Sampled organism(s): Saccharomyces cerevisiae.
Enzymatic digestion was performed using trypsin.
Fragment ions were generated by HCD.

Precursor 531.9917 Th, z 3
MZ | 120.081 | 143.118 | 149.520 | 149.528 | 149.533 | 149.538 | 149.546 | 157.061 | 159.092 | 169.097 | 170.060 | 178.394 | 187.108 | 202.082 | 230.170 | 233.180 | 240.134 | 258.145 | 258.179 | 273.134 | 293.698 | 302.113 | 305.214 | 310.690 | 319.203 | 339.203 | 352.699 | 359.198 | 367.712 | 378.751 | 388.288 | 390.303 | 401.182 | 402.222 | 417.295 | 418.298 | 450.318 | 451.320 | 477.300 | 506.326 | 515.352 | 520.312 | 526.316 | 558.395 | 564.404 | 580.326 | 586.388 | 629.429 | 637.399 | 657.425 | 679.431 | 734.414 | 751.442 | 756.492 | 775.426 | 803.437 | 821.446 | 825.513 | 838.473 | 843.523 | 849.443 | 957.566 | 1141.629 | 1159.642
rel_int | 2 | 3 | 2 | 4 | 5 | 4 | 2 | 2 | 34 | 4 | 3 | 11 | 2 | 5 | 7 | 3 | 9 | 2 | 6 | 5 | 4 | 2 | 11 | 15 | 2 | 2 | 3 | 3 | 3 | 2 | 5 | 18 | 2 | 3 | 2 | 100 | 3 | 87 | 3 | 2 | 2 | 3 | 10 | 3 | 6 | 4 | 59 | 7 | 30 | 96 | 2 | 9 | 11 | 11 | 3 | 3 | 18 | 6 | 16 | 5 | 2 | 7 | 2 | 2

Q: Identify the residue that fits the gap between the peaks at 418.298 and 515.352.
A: For a gap of 97.054, the match is proline (P), with residue mass 97.053.

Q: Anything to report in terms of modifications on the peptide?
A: Yes. To be listed: a TMTpro tag on the N-terminus and a TMTpro tag on K9.

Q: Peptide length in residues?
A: 9 amino acid residues.

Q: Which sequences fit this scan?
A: {"[TMTpro]-IPAAVSNWK[TMTpro]": 0.99}

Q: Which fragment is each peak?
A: 451.32 is y_1 +K[TMTpro], 637.40 is y_2 +W, 319.20 is y_2^2+, 751.44 is y_3 +N, 838.47 is y_4 +S, 418.30 is b_1 +[TMTpro]-I, 515.35 is b_2 +P, 586.39 is b_3 +A, 657.43 is b_4 +A, 756.49 is b_5 +V, 843.52 is b_6 +S, 957.57 is b_7 +N, 310.69 is y_2-NH3^2+, 734.41 is y_3-NH3, 367.71 is y_3-NH3^2+, 821.45 is y_4-NH3, 1159.64 is y_8-NH3, 580.33 is y_8-NH3^2+, 825.51 is b_6-H2O, 390.30 is a_1, 558.40 is a_3, 629.43 is a_4, 526.32 is precursor-NH3^3+, 169.10 is internal PA, 187.11 is internal VS, 202.08 is internal SN, 240.13 is internal PAA, 258.15 is internal AVS, 339.20 is internal PAAV, 159.09 is imm(W), 305.21 is whole tag

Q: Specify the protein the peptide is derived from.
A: Pre-mRNA-processing protein 45 (PRP45, P28004), residues 165 to 173.